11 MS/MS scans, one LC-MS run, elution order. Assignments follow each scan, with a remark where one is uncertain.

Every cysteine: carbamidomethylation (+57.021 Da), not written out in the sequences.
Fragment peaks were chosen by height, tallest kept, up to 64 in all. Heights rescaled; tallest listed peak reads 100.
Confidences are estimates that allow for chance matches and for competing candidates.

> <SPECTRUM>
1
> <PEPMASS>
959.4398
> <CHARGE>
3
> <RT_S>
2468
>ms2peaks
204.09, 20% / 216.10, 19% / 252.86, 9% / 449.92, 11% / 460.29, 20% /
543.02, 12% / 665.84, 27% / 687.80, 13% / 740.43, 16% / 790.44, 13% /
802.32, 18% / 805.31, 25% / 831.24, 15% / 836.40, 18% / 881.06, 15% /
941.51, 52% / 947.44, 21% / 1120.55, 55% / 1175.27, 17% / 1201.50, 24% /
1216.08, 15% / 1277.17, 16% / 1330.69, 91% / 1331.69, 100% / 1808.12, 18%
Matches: {"TNEDSPEKDGQQSEPIGVQETSKEDK via the M+1 peak": "55%", "another sequence or form": "45%"}
Fragment matches: y7 at 836.40, y10 at 1120.55, y12 at 1330.69, y12^2 at 665.84, b2 at 216.10, b11 at 1201.50, y8-17 at 947.44, y12 iso1 at 1331.69

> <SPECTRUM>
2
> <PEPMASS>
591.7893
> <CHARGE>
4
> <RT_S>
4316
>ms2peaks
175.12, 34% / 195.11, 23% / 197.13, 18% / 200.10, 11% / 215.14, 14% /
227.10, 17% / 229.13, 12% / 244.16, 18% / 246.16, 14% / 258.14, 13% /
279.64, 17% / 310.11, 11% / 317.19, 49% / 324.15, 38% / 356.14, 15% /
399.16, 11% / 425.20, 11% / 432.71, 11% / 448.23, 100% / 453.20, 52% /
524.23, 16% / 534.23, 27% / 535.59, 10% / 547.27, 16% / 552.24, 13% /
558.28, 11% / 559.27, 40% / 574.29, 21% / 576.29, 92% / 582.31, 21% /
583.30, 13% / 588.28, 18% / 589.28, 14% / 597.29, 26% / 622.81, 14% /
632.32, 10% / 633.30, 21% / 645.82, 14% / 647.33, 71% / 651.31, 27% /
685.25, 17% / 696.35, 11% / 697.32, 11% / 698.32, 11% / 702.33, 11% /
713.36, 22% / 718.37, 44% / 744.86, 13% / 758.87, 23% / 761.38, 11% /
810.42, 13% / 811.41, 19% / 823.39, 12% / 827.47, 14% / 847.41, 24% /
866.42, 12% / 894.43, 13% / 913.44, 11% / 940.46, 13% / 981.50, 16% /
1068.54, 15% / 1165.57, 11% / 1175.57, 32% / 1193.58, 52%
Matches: {"ELGHDVKDEGLPPEEAAQMAAR via the M+1 peak": "99%"}
Mods: none | Chemical formula: C99H159N29O36S | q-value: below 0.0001 | Source protein: SLC8A (MEDL_51639, A0A8S3U1S0) | Order taken from the database: E1-D5, K7-D8, E9-L11, P13-E14
Fragment matches: y1 at 175.12, y2 at 246.16, y3 at 317.19, y4 at 448.23, y5 at 576.29, y6 at 647.33, y7 at 718.37, y8 at 847.41, b5 at 552.24, b6 at 651.31, b8 at 894.43, b11 at 1193.58, b11^2 at 597.29, b12^2 at 645.82, b14^2 at 758.87, b15^2 at 823.39, y2-17 at 229.13, y5-17 at 559.27, b5-18 at 534.23, b6-18 at 633.30, b11-18 at 1175.57, b11-18^2 at 588.28, a2 at 215.14, int(PP) at 195.11, int(AQ) at 200.10, int(PE) at 227.10, int(GHD) at 310.11, int(PPE) at 324.15, int(PEE) at 356.14, int(PPEE) at 453.20, int(PPEEA) at 524.23

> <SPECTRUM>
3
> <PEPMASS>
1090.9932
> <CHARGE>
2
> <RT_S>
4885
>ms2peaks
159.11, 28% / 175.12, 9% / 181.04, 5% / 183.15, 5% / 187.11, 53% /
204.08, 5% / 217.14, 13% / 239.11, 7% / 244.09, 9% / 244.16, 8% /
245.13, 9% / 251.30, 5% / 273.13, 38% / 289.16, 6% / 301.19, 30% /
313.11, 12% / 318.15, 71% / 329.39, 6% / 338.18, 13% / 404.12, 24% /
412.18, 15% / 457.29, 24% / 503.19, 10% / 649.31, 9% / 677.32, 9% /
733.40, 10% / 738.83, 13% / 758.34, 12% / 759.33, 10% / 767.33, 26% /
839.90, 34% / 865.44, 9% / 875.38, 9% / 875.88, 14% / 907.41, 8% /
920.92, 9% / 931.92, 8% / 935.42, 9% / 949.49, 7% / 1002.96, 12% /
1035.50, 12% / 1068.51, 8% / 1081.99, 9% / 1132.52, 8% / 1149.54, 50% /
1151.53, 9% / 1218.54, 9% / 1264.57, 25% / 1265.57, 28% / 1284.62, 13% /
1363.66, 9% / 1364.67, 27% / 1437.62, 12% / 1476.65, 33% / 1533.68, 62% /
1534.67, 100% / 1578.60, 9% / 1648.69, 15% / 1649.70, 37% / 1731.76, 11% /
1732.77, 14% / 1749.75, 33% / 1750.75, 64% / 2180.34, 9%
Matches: {"SVMITDGPDDNGNMFERPGK via the M+1 peak": "99%"}
Mods: none | Chemical formula: C90H142N26O33S2 | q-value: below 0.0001 | Source protein: CYC1 (MEDL_29731, A0A8S3S9P6) | Order taken from the database: S1-V2, P8-D9, G12-M14, F15-E16, P18-K20
Fragment matches: y3 at 301.19, y4 at 457.29, y6 at 733.40, y9 at 1035.50, y10 at 1149.54, y11 at 1264.57, y13 at 1476.65, y13^2 at 738.83, y14 at 1533.68, y14^2 at 767.33, y15 at 1648.69, y16 at 1749.75, y16^2 at 875.38, y17^2 at 931.92, b2 at 187.11, b3 at 318.15, y10-17 at 1132.52, y14-18^2 at 758.34, y16-18 at 1731.76, a2 at 159.11, precursor-17^2 at 1081.99, int(MI-28) at 217.14, int(MI) at 245.13, y16^2 iso1 at 875.88, y11 iso1 at 1265.57, y14 iso1 at 1534.67, y15 iso1 at 1649.70, y16-18 iso1 at 1732.77, y16 iso1 at 1750.75

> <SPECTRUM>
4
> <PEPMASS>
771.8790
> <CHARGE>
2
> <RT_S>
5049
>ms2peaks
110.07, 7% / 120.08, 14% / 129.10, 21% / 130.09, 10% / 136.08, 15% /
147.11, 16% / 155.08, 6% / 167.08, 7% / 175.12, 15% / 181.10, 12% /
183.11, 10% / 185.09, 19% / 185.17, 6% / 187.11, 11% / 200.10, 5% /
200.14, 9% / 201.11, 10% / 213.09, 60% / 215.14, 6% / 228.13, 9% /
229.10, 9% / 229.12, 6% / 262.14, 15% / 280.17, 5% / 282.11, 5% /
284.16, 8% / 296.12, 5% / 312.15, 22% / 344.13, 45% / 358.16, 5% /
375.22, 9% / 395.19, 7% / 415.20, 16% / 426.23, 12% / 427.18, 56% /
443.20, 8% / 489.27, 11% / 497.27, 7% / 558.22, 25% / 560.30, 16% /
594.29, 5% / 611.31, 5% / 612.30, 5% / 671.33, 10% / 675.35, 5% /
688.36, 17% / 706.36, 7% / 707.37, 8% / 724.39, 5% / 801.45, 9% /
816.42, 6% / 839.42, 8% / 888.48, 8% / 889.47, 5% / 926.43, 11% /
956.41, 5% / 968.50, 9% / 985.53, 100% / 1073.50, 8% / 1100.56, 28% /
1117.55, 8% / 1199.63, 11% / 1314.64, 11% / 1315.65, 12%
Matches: unassigned

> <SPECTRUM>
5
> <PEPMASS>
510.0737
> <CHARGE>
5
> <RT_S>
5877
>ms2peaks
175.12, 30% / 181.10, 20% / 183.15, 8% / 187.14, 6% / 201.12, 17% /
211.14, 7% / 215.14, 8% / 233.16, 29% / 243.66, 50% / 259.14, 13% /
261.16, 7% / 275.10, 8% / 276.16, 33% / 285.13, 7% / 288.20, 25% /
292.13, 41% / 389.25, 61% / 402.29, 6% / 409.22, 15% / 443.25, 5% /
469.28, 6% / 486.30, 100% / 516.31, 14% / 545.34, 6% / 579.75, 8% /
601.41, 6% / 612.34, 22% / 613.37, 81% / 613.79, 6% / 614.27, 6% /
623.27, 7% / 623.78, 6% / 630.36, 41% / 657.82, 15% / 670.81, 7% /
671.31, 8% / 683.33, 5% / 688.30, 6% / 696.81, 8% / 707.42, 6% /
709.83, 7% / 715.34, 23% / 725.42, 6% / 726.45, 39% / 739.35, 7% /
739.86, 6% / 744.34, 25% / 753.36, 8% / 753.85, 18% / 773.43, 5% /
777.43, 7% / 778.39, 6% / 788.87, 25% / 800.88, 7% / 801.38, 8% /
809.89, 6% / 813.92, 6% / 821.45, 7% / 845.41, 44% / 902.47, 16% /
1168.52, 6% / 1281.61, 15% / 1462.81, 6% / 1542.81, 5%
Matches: {"IFDSGNHM(+15.99)HLIHSLALLGSPLTR via the M+1 peak": "95%"}
Mods: oxidation on M8 | Chemical formula: C113H181N33O32S | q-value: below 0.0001 | Source protein: Transmembrane protein 256 homolog (MEDL_62972, A0A8S3V4L4) | Order taken from the database: I1-F2, D3-L10, G18-S19
Fragment matches: y1 at 175.12, y2 at 276.16, y3 at 389.25, y4 at 486.30, y4^2 at 243.66, y6 at 630.36, b2 at 261.16, b10 at 1168.52, b11 at 1281.61, b12^2 at 709.83, b13^2 at 753.36, b14^2 at 809.89, b15^2 at 845.41, y2-17 at 259.14, y4-17 at 469.28, y6-18 at 612.34, y7-18 at 725.42, b13-18^2 at 744.34, b14-18^2 at 800.88, b14-17^2 at 801.38, a2 at 233.16, int(PL-28) at 183.15, int(LT-28) at 187.14, int(SL) at 201.12, int(PL) at 211.14, int(LT) at 215.14, int(HSLA) at 409.22

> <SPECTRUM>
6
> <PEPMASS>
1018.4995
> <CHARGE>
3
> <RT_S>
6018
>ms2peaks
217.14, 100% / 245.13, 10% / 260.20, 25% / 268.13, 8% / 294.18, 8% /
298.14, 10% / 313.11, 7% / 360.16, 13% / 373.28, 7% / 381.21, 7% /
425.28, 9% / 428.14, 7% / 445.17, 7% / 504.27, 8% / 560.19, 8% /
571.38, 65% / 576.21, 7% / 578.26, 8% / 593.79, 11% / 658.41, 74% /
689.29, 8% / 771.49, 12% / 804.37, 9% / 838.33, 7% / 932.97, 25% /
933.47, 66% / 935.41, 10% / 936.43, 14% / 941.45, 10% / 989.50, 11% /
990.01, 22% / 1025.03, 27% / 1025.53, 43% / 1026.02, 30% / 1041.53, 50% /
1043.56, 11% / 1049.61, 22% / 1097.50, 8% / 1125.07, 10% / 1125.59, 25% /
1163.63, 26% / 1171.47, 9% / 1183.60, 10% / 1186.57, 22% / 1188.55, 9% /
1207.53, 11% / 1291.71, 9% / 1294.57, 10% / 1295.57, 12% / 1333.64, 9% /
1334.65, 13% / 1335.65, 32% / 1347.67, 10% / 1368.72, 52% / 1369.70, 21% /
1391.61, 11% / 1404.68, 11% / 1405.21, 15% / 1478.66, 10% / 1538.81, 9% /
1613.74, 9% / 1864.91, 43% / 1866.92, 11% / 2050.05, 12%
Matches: {"MIDSNQDSIAIGGDTNEKDNYISPTILK via the M+1 peak": "99%"}
Mods: none | Chemical formula: C129H210N34O49S | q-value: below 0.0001 | Order taken from the database: M1-I2, S4-Q6, D7-I9, G12-K18, D19-Y21, P24-T25, L27-K28
Fragment matches: y2 at 260.20, y3 at 373.28, y5 at 571.38, y6 at 658.41, y7 at 771.49, y10 at 1163.63, y17 at 1864.91, y17^2 at 932.97, y18^2 at 989.50, y19^2 at 1025.03, y26^2 at 1404.68, b2 at 245.13, b3 at 360.16, b6 at 689.29, b11 at 1188.55, b18-18^2 at 936.43, a2 at 217.14, int(PTIL) at 425.28, int(DSNQ) at 445.17, y17^2 iso1 at 933.47, y18^2 iso1 at 990.01, y19^2 iso1 at 1025.53

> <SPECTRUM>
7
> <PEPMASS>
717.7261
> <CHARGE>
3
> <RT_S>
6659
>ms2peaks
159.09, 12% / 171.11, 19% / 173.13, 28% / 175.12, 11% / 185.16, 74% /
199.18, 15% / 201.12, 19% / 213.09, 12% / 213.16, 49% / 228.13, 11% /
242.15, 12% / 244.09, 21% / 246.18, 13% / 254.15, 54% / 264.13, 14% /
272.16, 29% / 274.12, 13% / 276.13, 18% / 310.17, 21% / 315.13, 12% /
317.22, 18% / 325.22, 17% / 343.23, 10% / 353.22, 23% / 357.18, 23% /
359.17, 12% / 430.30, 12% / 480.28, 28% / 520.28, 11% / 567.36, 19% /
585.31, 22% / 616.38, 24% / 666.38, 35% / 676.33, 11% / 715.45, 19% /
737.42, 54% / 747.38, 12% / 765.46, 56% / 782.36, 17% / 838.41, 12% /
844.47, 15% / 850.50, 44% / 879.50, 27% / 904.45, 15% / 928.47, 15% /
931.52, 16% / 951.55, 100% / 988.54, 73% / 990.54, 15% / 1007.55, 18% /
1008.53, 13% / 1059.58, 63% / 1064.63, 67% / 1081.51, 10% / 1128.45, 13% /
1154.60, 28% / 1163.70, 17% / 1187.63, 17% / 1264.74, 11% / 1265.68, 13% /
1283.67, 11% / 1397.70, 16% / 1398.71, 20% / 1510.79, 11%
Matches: {"VIIQDALDQFQNPTHIAVK via the M+1 peak": "98%"}
Mods: none | Chemical formula: C97H156N26O29 | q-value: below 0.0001 | Source protein: HIP1 (MEDL_4585, A0A8S3PZV9) | Order taken from the database: V1-I2, I3-A6, D8-F10, P13-T14, V18-K19
Fragment matches: y2 at 246.18, y3 at 317.22, y4 at 430.30, y5 at 567.36, y7 at 765.46, y8 at 879.50, y9 at 1007.55, y12 at 1397.70, y13 at 1510.79, b2 at 213.16, y9-17 at 990.54, y11-17 at 1265.68, y13-17^2 at 747.38, y16-17^2 at 904.45, a2 at 185.16, int(QDA) at 315.13, int(IQD) at 357.18, int(PTHIA) at 520.28, y12 iso1 at 1398.71

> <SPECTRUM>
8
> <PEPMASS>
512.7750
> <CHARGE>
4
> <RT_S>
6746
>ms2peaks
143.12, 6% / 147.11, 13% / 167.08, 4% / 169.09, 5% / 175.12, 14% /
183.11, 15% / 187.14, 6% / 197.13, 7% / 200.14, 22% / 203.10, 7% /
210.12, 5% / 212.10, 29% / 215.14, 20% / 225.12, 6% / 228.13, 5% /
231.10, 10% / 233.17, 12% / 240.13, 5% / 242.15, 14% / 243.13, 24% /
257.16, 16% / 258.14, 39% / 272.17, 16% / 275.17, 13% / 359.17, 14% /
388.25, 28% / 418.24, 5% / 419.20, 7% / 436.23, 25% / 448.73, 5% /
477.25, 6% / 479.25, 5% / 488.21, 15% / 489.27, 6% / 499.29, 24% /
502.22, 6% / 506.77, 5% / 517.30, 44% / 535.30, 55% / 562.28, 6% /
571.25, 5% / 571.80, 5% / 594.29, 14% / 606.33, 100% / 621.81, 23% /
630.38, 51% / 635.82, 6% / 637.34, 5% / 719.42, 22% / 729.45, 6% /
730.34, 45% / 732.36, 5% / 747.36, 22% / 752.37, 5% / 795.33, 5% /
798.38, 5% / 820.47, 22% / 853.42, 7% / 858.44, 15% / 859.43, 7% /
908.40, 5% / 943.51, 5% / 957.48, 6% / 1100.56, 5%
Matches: {"TEDRLDKIESMVIELQK via the M+1 peak": "99%"}
Mods: none | Chemical formula: C87H151N23O31S | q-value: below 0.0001 | Source protein: Peroxisomal membrane protein PEX14 (MEDL_43298, A0A8S3TNN7) | Order taken from the database: T1-E2, D3-R4, L5-D6, I8-E9
Fragment matches: y1 at 147.11, y2 at 275.17, y3 at 388.25, y4 at 517.30, y5 at 630.38, y6 at 729.45, y15^3 at 606.33, b2 at 231.10, b4 at 502.22, b6 at 730.34, b7 at 858.44, b9 at 1100.56, b10^2 at 594.29, y2-18 at 257.16, y2-17 at 258.14, y4-18 at 499.29, b8-18^2 at 477.25, a2 at 203.10, int(IE-28) at 215.14, int(IE-18) at 225.12, int(LQ) at 242.15, int(IE) at 243.13

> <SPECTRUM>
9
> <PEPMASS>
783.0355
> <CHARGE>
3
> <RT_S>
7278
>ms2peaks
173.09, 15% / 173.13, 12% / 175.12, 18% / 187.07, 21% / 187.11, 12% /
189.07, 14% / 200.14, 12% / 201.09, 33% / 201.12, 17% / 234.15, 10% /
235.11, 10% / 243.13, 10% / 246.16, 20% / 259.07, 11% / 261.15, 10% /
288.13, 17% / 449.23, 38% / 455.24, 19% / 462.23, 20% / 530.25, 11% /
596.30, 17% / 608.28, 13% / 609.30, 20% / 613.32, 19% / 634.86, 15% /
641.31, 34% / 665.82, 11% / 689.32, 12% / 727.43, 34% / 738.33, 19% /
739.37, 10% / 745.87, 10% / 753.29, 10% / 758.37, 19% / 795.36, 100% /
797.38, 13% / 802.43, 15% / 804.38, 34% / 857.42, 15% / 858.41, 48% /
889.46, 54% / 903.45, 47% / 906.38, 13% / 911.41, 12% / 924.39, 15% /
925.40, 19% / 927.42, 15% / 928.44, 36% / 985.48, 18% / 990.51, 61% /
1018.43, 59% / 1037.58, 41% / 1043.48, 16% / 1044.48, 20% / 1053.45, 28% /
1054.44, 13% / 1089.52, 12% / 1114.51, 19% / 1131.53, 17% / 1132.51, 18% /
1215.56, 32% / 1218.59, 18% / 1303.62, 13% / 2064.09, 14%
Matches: {"MGVADRLDCITADANFFSTNK via the M+1 peak": "99%"}
Mods: only the fixed ones | Chemical formula: C99H156N28O34S2 | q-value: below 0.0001 | Source protein: Uncharacterized protein (MEDL_50208, A0A8S3TVX0) | Order taken from the database: M1-G2, A4-D8, N15-F16, S18-T19, N20-K21
Fragment matches: y2 at 261.15, y4 at 449.23, y5 at 596.30, y7 at 857.42, y8 at 928.44, y9 at 1043.48, y10 at 1114.51, y11 at 1215.56, y11^2 at 608.28, b2 at 189.07, b3 at 288.13, b8 at 858.41, b9 at 1018.43, b10 at 1131.53, b12 at 1303.62, y3-17^2 at 173.09, y8-17 at 911.41, y9 iso1 at 1044.48

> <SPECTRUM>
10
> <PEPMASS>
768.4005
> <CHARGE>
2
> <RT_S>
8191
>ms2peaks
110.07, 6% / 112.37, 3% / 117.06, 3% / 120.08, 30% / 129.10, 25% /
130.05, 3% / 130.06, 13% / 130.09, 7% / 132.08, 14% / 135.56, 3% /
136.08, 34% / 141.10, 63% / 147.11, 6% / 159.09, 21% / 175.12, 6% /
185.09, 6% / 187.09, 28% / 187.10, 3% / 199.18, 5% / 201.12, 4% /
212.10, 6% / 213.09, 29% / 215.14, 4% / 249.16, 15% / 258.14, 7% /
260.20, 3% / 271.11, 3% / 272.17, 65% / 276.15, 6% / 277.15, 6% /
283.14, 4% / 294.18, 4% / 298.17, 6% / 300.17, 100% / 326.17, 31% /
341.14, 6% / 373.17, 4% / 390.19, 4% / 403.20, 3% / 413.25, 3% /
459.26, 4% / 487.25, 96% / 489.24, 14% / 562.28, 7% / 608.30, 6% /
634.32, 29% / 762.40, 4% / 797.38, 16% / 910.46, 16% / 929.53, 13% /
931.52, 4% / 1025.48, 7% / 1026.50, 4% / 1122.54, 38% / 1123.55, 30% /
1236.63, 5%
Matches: {"LWLPDIYFPNEK via the M+1 peak": "99%"}
Mods: none | Chemical formula: C76H107N15O19 | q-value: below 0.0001 | Source protein: GLRA2 (MEDL_47707, A0A8S3TN32) | Order taken from the database: L1-W2
Fragment matches: y1 at 147.11, y2 at 276.15, y3 at 390.19, y4 at 487.25, y5 at 634.32, y6 at 797.38, y7 at 910.46, y8 at 1025.48, y9 at 1122.54, b2 at 300.17, b3 at 413.25, y1-18 at 129.10, y1-17 at 130.09, y2-18 at 258.14, y3-17 at 373.17, a2 at 272.17, int(PD-28) at 185.09, int(PN) at 212.10, int(PD) at 213.09, int(IY-28) at 249.16, int(IY) at 277.15, int(LPD) at 326.17, int(PNE) at 341.14, int(PDIY) at 489.24, imm. F at 120.08, imm. Y at 136.08, imm. W at 159.09

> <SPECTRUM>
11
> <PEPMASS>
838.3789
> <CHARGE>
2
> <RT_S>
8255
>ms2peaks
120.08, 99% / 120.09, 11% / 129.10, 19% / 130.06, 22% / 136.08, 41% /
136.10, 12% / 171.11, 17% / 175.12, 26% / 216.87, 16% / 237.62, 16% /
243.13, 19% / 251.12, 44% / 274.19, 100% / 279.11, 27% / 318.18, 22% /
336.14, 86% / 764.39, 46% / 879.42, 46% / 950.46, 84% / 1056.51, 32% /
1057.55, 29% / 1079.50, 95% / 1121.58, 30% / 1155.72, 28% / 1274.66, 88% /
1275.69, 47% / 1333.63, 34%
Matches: {"MFGLM(+15.99)EADFLDDVR via the M+1 peak": "99%"}
Mods: oxidation on M5 | Chemical formula: C73H111N17O24S2 | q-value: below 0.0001 | Source protein: Signal peptidase complex catalytic subunit SEC11 (MEDL_33669, A0A8S3SJ12) | Order taken from the database: M1-F2, L4-M5, F9-D12
Fragment matches: y1 at 175.12, y2 at 274.19, y6 at 764.39, y7 at 879.42, y8 at 950.46, y9 at 1079.50, b2 at 279.11, b3 at 336.14, a2 at 251.12, int(GL) at 171.11, int(FGL) at 318.18, imm. F at 120.08

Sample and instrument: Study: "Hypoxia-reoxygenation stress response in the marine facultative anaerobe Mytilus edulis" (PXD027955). The origin of the sample is Mytilus edulis. The study tests how isolated mitochondria of the blue mussel respond to acute hypoxia-reoxygenation stress (10 min anoxia then 15 min reoxygenation) compared with normoxic controls. Enriched mitochondrial phosphoproteins were analysed by label-free LC-MS/MS in five biological replicates per condition. Sample details: material: digestive gland mitochondria; extract: phosphoprotein enrichment; treatment: hypoxia-reoxygenation (10 min anoxia, 15 min reoxygenation). Digestion protease: trypsin. Instrument of acquisition: Q Exactive.